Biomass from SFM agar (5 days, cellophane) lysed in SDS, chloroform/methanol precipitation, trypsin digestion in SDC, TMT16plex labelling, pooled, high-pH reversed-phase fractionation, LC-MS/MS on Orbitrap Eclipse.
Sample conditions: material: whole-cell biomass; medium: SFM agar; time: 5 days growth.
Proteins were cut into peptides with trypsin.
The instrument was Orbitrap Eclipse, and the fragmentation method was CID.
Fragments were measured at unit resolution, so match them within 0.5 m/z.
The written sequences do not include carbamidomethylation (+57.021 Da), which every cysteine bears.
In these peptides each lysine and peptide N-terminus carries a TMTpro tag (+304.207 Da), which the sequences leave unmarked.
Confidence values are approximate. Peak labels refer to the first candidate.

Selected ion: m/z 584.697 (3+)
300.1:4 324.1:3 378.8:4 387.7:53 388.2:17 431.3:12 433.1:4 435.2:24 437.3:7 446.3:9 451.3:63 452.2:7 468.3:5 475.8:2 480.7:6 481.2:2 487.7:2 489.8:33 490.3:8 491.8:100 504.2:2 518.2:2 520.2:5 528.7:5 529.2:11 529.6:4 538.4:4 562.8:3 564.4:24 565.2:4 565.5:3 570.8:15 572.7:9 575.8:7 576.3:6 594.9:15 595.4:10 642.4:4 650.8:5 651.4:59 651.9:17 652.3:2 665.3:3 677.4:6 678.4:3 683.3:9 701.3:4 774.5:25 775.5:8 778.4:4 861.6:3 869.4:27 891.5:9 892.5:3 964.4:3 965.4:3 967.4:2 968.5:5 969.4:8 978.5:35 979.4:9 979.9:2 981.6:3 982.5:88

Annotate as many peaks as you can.
387.7 [y4++] | 431.3 [y5++] | 446.3 [b6++] | 451.3 [y1] | 452.2 [y1 M+1] | 489.8 [b7++] | 529.2 [b8-H2O++ or y7-H2O++] | 564.4 [y2] | 565.2 [y2 M+1] | 594.9 [b9++] | 651.4 [b10++] | 774.5 [y4] | 775.5 [y4 M+1] | 778.4 [b5] | 861.6 [y5] | 891.5 [b6] | 892.5 [b6 M+1] | 978.5 [b7] | 979.4 [b7 M+1]

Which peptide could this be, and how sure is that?
LDSGTLSPLLK (prob. 99%)

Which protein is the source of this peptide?
MarR family transcriptional regulator (J4032_20865, A0ABY3WLW0), residues 72 to 82 (other genes whose proteins hold it: 1).

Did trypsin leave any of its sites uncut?
No missed cleavages.

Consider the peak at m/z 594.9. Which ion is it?
m/z 594.9 = b9++; the first 9 residues (LDSGTLSPL), charge 2+.

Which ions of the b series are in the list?
b5, b6, b7, b9 and b10.